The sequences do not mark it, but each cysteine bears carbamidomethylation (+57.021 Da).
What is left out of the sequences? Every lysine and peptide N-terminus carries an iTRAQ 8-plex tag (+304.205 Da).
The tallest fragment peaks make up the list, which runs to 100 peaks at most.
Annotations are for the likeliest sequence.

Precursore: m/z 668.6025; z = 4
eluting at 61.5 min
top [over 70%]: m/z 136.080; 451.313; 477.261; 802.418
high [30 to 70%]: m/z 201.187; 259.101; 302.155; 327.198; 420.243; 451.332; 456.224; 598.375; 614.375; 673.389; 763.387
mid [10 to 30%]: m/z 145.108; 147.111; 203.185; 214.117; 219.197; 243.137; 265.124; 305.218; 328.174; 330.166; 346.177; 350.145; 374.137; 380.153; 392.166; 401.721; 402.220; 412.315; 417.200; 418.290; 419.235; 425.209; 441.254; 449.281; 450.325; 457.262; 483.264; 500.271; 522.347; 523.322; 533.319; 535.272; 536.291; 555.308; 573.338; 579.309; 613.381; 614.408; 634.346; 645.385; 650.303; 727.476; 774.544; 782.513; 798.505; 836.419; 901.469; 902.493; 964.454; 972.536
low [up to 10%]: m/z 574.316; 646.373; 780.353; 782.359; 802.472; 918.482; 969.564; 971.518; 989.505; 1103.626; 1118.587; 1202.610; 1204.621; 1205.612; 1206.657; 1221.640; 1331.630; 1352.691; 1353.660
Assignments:
477.261: b2
451.313: y1
802.418: b5
420.243: b1
614.375: y2
673.389: b4
972.536: b7
645.385: a4
798.505: y4
727.476: y3
574.316: b3
1352.691: y8
Proposed peptide: N(deam)GPVEVAFTVYEDFALYK (99%)
Modified residues: deamidation on N1; Molecular formula: C112[13C]14H187N25[15N]2O36; Theoretical neutral mass: 2670.4042 Da; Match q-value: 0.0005; Residues the ladder does not order: V6-A7, F8-V10, Y11-F14

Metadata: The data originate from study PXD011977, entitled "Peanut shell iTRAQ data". Material from Arachis hypogaea was analysed. Protease for the digest: trypsin. Tandem mass spectra were obtained on TripleTOF 5600.